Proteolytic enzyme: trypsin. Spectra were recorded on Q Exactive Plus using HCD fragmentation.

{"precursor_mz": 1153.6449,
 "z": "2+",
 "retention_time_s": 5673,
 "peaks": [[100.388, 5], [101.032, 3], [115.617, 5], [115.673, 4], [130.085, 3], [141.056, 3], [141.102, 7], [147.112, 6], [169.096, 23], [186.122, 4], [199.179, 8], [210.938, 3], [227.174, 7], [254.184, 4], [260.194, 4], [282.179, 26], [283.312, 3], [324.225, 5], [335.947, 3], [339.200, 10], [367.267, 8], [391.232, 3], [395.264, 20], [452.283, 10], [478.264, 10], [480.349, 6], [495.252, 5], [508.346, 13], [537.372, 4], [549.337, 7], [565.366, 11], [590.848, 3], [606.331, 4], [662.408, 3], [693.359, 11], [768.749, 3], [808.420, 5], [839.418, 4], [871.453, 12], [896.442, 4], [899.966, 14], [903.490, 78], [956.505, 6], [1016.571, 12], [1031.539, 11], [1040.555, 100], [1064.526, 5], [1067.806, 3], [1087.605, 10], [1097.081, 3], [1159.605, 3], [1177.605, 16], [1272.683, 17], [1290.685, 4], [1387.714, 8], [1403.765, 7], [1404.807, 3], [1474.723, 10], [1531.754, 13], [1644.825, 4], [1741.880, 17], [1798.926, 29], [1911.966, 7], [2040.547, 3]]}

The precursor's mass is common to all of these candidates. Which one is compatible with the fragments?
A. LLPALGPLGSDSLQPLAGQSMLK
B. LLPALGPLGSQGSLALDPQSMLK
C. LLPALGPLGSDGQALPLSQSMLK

C, that is, LLPALGPLGSDGQALPLSQSMLK. Per candidate, the matched b and y ions number 19 for A, 18 for B and 25 for C.

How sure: high
Explained peaks:
130.09: y1-NH3
141.10: int(PA-CO)
147.11: y1
169.10: int(PA)
199.18: a2
227.17: b2
260.19: y2
282.18: int(LPA)
324.23: b3
339.20: int(PALG)
367.27: a4
391.23: y3
395.26: b4
478.26: y4
480.35: a5
508.35: b5
537.37: a6
549.34: int(PALGPL)
565.37: b6
606.33: y5
662.41: b7
693.36: y6
871.45: y17++
899.97: y18++
903.49: y8
956.51: y19++
1016.57: y9
1031.54: y21-H2O++
1040.56: y21++
1087.61: y10
1097.08: y22++
1272.68: y12
1290.69: b14
1387.71: y13
1403.77: b15
1474.72: y14
1531.75: y15
1644.83: y16
1741.88: y17
1798.93: y18
1911.97: y19